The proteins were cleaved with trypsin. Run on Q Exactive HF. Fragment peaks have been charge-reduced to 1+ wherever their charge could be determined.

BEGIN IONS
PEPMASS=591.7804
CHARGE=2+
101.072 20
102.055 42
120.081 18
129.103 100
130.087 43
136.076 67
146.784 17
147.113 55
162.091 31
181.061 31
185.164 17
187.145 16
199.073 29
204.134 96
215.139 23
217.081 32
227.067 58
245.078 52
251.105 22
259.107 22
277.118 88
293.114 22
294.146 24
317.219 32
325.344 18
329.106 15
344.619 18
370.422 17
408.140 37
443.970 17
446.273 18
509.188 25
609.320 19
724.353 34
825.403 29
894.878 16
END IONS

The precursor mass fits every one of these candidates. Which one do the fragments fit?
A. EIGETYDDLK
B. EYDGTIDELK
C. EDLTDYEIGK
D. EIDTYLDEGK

The peptide is EDLTDYEIGK (C). b and y ions matched: 1 for A, 3 for B, 7 for C and 4 for D.

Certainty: 0.99
Interpreted peaks: a1+ at 102.055; y1-H2O+ at 129.103; y1-NH3+ at 130.087; immonium Y at 136.076; y1+ at 147.113; internal-LT-CO at 187.145; y2+ at 204.134; internal-LT at 215.139; a2+ at 217.081; b2-H2O+ at 227.067; b2+ at 245.078; internal-YE at 293.114; y3+ at 317.219; internal-DYE at 408.140; internal-TDYE at 509.188; y5+ at 609.320; y6+ at 724.353; y7+ at 825.403